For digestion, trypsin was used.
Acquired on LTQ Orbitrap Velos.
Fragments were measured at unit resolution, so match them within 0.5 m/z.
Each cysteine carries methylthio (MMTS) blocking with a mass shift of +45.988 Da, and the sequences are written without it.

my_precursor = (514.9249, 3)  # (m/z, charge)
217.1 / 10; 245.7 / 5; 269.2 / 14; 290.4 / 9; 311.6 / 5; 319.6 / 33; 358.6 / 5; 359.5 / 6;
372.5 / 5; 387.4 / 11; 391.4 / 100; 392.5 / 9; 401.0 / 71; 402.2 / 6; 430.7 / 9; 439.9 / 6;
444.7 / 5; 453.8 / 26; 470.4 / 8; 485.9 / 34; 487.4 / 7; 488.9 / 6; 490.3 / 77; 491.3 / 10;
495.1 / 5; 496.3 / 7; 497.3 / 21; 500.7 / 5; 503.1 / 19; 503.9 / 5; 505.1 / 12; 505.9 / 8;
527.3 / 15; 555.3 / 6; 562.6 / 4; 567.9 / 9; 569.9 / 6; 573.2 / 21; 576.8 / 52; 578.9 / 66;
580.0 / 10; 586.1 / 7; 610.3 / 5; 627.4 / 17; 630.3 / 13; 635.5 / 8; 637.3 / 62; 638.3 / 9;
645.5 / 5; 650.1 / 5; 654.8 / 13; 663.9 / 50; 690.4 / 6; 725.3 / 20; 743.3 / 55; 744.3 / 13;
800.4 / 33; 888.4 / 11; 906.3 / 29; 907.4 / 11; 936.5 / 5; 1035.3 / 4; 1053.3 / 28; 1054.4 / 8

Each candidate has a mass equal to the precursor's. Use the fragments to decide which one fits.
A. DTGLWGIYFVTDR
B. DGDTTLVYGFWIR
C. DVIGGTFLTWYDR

A fits best. b and y ions matched: 19 for A, 5 for B and 4 for C.

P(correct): 99%
Peaks accounted for:
391.4  y3
490.3  y4
245.7  y4^2
637.3  y5
800.4  y6
401.0  y6^2
485.9  y8^2
578.9  y9^2
635.5  y10^2
663.9  y11^2
217.1  b2
573.2  b5
630.3  b6
743.3  b7
906.3  b8
453.8  b8^2
1053.3  b9
527.3  b9^2
576.8  b10^2
627.4  b11^2
569.9  y9-H2O^2
654.8  y11-H2O^2
555.3  b5-H2O
725.3  b7-H2O
888.4  b8-H2O
444.7  b8-H2O^2
567.9  b10-H2O^2
392.5  y3 iso1
491.3  y4 iso1
638.3  y5 iso1
744.3  b7 iso1
907.4  b8 iso1
1054.4  b9 iso1